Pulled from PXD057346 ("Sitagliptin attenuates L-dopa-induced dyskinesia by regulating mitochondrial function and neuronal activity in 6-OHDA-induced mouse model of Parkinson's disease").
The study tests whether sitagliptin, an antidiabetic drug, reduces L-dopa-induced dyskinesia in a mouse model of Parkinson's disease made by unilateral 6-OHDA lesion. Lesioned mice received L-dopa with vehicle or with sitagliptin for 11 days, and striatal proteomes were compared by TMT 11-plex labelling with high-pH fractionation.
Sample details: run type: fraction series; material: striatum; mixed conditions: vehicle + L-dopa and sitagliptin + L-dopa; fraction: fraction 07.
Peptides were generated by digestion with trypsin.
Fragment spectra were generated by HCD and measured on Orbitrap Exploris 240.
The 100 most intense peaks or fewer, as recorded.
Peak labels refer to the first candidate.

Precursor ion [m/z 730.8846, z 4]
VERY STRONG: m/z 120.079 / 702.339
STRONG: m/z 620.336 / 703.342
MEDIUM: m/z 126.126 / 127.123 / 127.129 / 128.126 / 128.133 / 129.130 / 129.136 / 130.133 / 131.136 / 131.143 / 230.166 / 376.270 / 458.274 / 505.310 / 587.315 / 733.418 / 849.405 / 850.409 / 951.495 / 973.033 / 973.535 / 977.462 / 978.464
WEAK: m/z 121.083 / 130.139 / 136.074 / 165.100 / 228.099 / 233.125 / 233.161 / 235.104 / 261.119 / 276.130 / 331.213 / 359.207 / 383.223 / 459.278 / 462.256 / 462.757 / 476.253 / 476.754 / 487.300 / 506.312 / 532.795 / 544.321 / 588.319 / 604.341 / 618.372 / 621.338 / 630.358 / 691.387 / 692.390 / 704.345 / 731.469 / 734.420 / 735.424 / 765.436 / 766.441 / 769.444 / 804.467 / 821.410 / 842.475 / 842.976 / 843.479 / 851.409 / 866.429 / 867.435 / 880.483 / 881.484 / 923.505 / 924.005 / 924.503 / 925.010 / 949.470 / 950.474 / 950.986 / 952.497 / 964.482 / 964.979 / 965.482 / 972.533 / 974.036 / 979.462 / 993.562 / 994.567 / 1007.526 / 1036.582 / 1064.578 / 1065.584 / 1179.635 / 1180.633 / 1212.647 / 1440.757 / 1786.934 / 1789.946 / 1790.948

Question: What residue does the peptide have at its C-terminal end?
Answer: Lysine, K.

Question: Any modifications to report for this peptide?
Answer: Yes. Modification list: a TMT 6/10/11-plex tag on the N-terminus, a TMT 6/10/11-plex tag on K10 and a TMT 6/10/11-plex tag on K18.

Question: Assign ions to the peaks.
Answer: y1 +K(tmt) at 376.270; y2 +E at 505.310; y3 +D at 620.336; y4 +L at 733.418; y5 +F at 880.483; y6 +I at 993.562; y8 +GE at 1179.635; y10^2 +FK(tmt) at 842.475; y12^2 +PY at 972.533; b1 +(tmt)-E at 359.207; b2 +V at 458.274; b3 +E at 587.315; b4 +D at 702.339; b5 +F at 849.405; b6 +Q at 977.462; b12^2 at 964.482; y2-18 at 487.300; a1 at 331.213; a5 at 821.410; a6 at 949.470; internal PY-28 at 233.125; internal PY at 261.119; internal FQ at 276.130; internal K(tmt)GE at 544.321; internal FK(tmt)GE at 691.387; internal PYFK(tmt) at 765.436; internal PYFK(tmt)GE at 951.495; imm(F) at 120.079; imm(Y) at 136.074; tag ion at 230.166; reporter ion at 126.126; reporter ion at 127.123; reporter ion at 127.129; reporter ion at 128.126; reporter ion at 128.133; reporter ion at 129.130; reporter ion at 129.136; reporter ion at 130.133; reporter ion at 130.139; reporter ion at 131.136; reporter ion at 131.143; imm(F) 13C at 121.083; b2 13C at 459.278; y2 13C at 506.312; b3 13C at 588.319; y3 13C at 621.338; internal FK(tmt)GE 13C at 692.390; b4 13C at 703.342; b4 13C2 at 704.345; y4 13C at 734.420; y4 13C2 at 735.424; internal PYFK(tmt) 13C at 766.441; y10^2 13C at 842.976; y10^2 13C2 at 843.479; b5 13C at 850.409; b5 13C2 at 851.409; y5 13C at 881.484; a6 13C at 950.474; internal PYFK(tmt)GE 13C at 952.497; b6 13C at 978.464; b6 13C2 at 979.462; y6 13C at 994.567; y8 13C at 1180.633

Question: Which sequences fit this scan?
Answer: (tmt)-EVEDFQPYFK(tmt)GEIFLDEK(tmt)
Probability correct: 99%
Other candidates: n/a